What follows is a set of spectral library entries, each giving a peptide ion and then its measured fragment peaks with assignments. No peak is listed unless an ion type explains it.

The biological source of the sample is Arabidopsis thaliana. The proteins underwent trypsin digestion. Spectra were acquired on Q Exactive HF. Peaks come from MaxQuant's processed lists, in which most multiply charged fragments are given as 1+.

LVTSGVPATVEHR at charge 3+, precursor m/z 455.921
110.072 = 4 immonium H
141.102 = 3 int. PA-CO
161.092 = 3 int. TS-CO
169.097 = 3 int. PA
171.077 = 2 int. TS-H2O
173.128 = 2 int. VT-CO
175.119 = 4 y(1)+
185.165 = 37 a(2)+
189.086 = 4 int. TS
201.123 = 2 int. VT
213.160 = 13 b(2)+
228.098 = 12 int. TSG-H2O
244.130 = 1 int. SGV
246.108 = 17 int. TSG
312.178 = 6 y(2)+
345.178 = 7 int. VTSG
441.218 = 5 y(3)+
539.317 = 2 b(6)-H2O+
540.288 = 4 y(4)+
641.336 = 11 y(5)+
712.373 = 7 y(6)+
791.417 = 7 y(7)-H2O+
809.426 = 100 y(7)+
965.511 = 2 y(9)+
P(correct): 99%

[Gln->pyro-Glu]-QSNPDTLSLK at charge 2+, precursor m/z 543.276
84.045 = 4 a(1)+
84.081 = 11 immonium K-NH3
86.097 = 80 immonium L/I
87.056 = 13 immonium N
101.071 = 4 immonium Q
129.102 = 20 y(1)-H2O+
130.086 = 10 y(1)-NH3+
147.113 = 31 y(1)+
171.076 = 4 a(2)+
199.070 = 4 b(2)+
260.196 = 7 y(2)+
295.103 = 17 b(3)-H2O+
299.134 = 4 int. SNP
313.115 = 9 b(3)+
314.132 = 5 int. PDT
347.228 = 17 y(3)+
435.733 = 2 y(8)-NH3++
460.313 = 6 y(4)+
508.164 = 4 b(5)-NH3+
534.769 = 2 parent-NH3++
561.360 = 10 y(5)+
676.388 = 12 y(6)+
755.430 = 18 y(7)-H2O+
773.440 = 100 y(7)+
P(correct): 99%

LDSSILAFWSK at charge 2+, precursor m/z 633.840
120.081 = 26 immonium F
129.102 = 14 y(1)-H2O+
130.086 = 3 y(1)-NH3+
147.112 = 10 y(1)+
157.061 = 3 int. SS-H2O
159.091 = 17 immonium W
175.072 = 3 int. SS
199.180 = 7 int. IL-CO
201.123 = 60 a(2)+
203.068 = 3 int. DS
216.135 = 5 y(2)-H2O+
219.112 = 3 int. AF
227.175 = 9 int. IL
229.118 = 87 b(2)+
234.145 = 34 y(2)+
288.157 = 7 a(3)+
298.140 = 10 b(3)-H2O+
298.212 = 3 int. ILA
316.149 = 11 b(3)+
332.196 = 8 int. LAF
385.171 = 43 b(4)-H2O+
401.239 = 5 int. SSIL
403.182 = 15 b(4)+
405.191 = 3 int. AFW
420.224 = 44 y(3)+
498.257 = 13 b(5)-H2O+
510.781 = 2 y(9)-H2O++
516.266 = 7 b(5)+
518.274 = 3 int. LAFW
567.291 = 45 y(4)+
638.329 = 66 y(5)+
751.414 = 100 y(6)+
864.498 = 29 y(7)+
951.524 = 24 y(8)+
1020.549 = 2 y(9)-H2O+
1038.562 = 61 y(9)+
1153.591 = 38 y(10)+
P(correct): 99%

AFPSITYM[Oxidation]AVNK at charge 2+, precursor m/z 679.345
120.081 = 19 immonium F
129.102 = 5 y(1)-H2O+
130.086 = 2 y(1)-NH3+
136.076 = 2 immonium Y
147.113 = 4 y(1)+
157.097 = 10 int. PS-CO
167.081 = 8 int. PS-H2O
173.128 = 2 int. SI-CO
185.092 = 24 int. PS
191.118 = 31 a(2)+
201.124 = 1 int. SI
215.139 = 1 int. IT
219.113 = 9 b(2)+
243.146 = 1 y(2)-H2O+
244.128 = 2 y(2)-NH3+
261.156 = 12 y(2)+
280.165 = 14 int. PSI-H2O
298.176 = 7 int. PSI
316.166 = 1 b(3)+
360.225 = 3 y(3)+
385.187 = 2 b(4)-H2O+
399.223 = 5 int. PSIT
412.153 = 1 int. TYM[Oxidation]
431.261 = 5 y(4)+
483.190 = 3 int. TYM[Oxidation]A
514.302 = 2 y(5)-CH4SO+
516.281 = 1 b(5)+
578.297 = 6 y(5)+
677.361 = 4 y(6)-CH4SO+
709.320 = 2 int. PSITYM[Oxidation]
741.359 = 14 y(6)+
778.410 = 9 y(7)-CH4SO+
842.407 = 33 y(7)+
891.494 = 6 y(8)-CH4SO+
955.491 = 19 y(8)+
978.522 = 7 y(9)-CH4SO+
1024.514 = 3 y(9)-H2O+
1042.523 = 25 y(9)+
1075.579 = 23 y(10)-CH4SO+
1121.563 = 9 y(10)-H2O+
1139.576 = 100 y(10)+
1286.638 = 3 y(11)+
P(correct): 99%

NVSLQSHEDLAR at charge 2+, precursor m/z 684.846
101.071 = 2 immonium Q
173.129 = 5 int. SL-CO
175.119 = 8 y(1)+
186.124 = 50 a(2)+
201.123 = 3 int. SL
214.119 = 32 b(2)+
246.155 = 3 y(2)+
283.140 = 16 b(3)-H2O+
301.151 = 10 b(3)+
329.182 = 3 int. SLQ
359.240 = 12 y(3)+
396.224 = 8 b(4)-H2O+
469.229 = 3 y(8)-H2O++
474.269 = 5 y(4)+
569.288 = 4 y(10)-H2O++
603.310 = 8 y(5)+
740.368 = 16 y(6)+
827.400 = 34 y(7)+
895.425 = 2 b(8)+
937.454 = 2 y(8)-H2O+
938.433 = 11 y(8)-NH3+
955.460 = 33 y(8)+
1010.455 = 3 b(9)+
1068.542 = 26 y(9)+
1137.565 = 2 y(10)-H2O+
1138.547 = 3 y(10)-NH3+
1155.574 = 100 y(10)+
1254.644 = 10 y(11)+
1368.685 = 92 parent+
P(correct): 99%

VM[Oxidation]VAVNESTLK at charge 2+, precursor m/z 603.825
84.045 = 13 immonium E-H2O
84.081 = 16 immonium K-NH3
86.097 = 46 immonium L/I
102.056 = 4 immonium E
129.102 = 35 y(1)-H2O+
130.086 = 11 y(1)-NH3+
147.113 = 29 y(1)+
183.113 = 17 b(2)-CH4SO+
219.116 = 18 a(2)+
247.111 = 91 b(2)+
260.198 = 10 y(2)+
318.147 = 9 int. M[Oxidation]VA
346.180 = 21 b(3)+
361.243 = 4 y(3)+
399.209 = 12 b(4)-H2O+
417.215 = 13 b(4)+
448.274 = 9 y(4)+
554.294 = 5 y(10)++
571.829 = 27 parent-CH4SO++
691.364 = 22 y(6)+
790.433 = 27 y(7)+
861.470 = 78 y(8)+
947.452 = 3 b(9)+
960.537 = 100 y(9)+
1107.574 = 4 y(10)+
P(correct): 99%